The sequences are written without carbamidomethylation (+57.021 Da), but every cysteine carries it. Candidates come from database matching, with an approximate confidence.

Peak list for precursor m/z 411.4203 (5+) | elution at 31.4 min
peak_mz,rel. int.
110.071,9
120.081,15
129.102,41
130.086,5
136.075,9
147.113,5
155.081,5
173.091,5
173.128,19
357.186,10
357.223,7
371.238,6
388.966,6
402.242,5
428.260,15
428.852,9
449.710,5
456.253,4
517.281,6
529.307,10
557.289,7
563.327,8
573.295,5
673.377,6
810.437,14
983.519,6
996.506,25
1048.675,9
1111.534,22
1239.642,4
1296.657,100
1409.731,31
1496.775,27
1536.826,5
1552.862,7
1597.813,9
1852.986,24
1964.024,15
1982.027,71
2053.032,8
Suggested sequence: AERVTSLGKDWHRPCLK (0.99)
Modified residues: only the fixed ones
Chemical formula: C89H145N29O25S
Monoisotopic mass: 2052.0687 Da
Intensity explained: 76%
Organism: Mus musculus
Neutral mass: 2052.065 Da
Order taken from the database: P14-L16
Fragment matches: {"imm. H": 110.071, "y1-18": 129.102, "y1-17": 130.086, "y1": 147.113, "a2": 173.091, "b3": 357.186, "internal RVT": 357.223, "a4": 428.260, "b4": 456.253, "y4": 517.281, "y5": 673.377, "y6": 810.437, "y7": 996.506, "y8": 1111.534, "y9": 1239.642, "y10": 1296.657, "y11": 1409.731, "y12": 1496.775, "y13": 1597.813, "y15": 1852.986, "y16-18": 1964.024, "y16": 1982.027}

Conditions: Sample species: Mus musculus. Sample details: extract: 80% acetonitrile supernatant, HLB solid phase extraction, reduced and alkylated peptides. No protease step here; the peptides were measured undigested. Measurements were performed with Q Exactive as the instrument.